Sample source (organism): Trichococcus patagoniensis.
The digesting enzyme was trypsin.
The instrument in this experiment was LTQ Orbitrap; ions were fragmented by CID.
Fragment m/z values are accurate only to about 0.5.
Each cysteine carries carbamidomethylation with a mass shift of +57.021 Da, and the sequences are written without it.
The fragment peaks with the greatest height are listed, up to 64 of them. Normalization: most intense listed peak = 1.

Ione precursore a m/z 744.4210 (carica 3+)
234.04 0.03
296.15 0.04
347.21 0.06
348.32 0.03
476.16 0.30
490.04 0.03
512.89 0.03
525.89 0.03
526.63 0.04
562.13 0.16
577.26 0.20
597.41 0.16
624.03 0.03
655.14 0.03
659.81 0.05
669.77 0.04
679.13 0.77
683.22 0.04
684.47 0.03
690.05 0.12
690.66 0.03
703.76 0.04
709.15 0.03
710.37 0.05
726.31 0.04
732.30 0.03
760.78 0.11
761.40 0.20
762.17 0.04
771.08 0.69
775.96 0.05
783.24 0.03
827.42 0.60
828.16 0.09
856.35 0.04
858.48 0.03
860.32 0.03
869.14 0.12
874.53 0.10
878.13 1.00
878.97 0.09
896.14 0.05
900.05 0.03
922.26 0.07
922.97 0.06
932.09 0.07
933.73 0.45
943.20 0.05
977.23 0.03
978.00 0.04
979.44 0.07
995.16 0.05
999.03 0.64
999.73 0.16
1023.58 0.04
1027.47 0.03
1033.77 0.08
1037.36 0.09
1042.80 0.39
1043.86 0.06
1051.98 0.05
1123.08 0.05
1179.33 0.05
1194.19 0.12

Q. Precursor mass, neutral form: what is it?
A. M = (m/z − 1.00728) × 3 = 2230.241 Da.

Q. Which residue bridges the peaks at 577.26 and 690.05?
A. Taking the difference yields 112.79, in agreement with leucine or isoleucine (L/I), residue mass 113.08.

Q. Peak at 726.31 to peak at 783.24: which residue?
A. The gap amounts to 56.93; the matching residue is glycine (G) at residue mass 57.02.

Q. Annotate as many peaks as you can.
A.
234.04 y_2+
347.21 y_3+
476.16 y_4+
577.26 y_5+
690.05 y_6+
761.40 y_7+
874.53 y_8+
1037.36 y_9+
932.09 y_19++
655.14 b_7+
726.31 b_8+
783.24 b_9+
562.13 b_13++
679.13 b_15++
771.08 b_17++
828.16 b_18++
878.13 b_19++
999.73 b_21++
1042.80 b_22++
856.35 y_8-H2O+
933.73 b_20-H2O++

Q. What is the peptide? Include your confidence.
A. LAALGNDAGIVGAAYLALTEISK (prob. 99%)

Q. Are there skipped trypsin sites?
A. The peptide contains none.

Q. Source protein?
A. Glucokinase (C8U37_10717, A0A2T5ILJ1), residues 300 to 322.